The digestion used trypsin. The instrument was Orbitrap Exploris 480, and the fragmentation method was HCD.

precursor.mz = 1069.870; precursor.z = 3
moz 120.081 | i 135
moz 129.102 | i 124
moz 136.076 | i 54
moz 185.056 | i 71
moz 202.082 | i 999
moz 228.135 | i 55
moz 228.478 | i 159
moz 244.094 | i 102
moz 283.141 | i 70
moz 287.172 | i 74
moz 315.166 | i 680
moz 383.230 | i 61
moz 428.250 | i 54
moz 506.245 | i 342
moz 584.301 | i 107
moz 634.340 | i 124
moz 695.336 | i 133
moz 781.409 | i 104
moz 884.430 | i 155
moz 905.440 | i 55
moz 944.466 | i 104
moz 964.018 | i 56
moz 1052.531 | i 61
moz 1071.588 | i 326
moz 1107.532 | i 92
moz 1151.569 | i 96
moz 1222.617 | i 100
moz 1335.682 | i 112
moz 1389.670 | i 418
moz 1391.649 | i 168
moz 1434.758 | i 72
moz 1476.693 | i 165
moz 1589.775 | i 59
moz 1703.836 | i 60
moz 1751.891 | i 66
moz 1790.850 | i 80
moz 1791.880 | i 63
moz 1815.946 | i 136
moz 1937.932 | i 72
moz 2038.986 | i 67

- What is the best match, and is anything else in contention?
  SNLLTQDNGILTFSNLSPGQYYFKPMMK
Match probability: 99%

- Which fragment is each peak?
  b2+: 202.082
b3+: 315.166
y11+: 1389.670
y4+: 506.245
y12+: 1476.693
F immonium: 120.081
y11++: 695.336
y5+: 634.340
y1-H2O+: 129.102
y6+: 781.409
y7+: 944.466
internal QD: 244.094
y8+: 1107.532
y15+: 1790.850
a3+: 287.172
y16+: 1937.932
b2-NH3+: 185.056
internal PGQ: 283.141
y17+: 2038.986
y14+: 1703.836
y13+: 1589.775
internal NL: 228.135
Y immonium: 136.076
b4+: 428.250

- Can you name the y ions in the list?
  y4, y5, y6, y7, y8, y11, y12, y13, y14, y15, y16 and y17.

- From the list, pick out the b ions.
  b2, b3 and b4.

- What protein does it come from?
  BOS complex subunit NOMO1 (NOMO1, Q15155), residues 904 to 931; number of other genes with the same peptide: 2.